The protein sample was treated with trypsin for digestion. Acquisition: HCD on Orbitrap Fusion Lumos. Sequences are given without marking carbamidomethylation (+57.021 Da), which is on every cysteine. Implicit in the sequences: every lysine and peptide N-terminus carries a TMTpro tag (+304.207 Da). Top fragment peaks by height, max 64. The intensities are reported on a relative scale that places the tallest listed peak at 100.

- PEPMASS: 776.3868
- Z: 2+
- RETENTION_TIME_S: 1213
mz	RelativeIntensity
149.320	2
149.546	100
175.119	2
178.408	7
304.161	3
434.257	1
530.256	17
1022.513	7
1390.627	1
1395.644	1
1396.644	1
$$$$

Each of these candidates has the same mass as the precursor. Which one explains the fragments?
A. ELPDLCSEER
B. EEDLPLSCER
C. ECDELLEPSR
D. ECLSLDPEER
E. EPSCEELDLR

Option D: ECLSLDPEER. b and y ions with a match: 3 for A, 3 for B, 2 for C, 5 for D and 2 for E.

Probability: 90%
Peak assignments:
530.256: y4
1022.513: b6
304.161: y2
175.119: y1
434.257: b1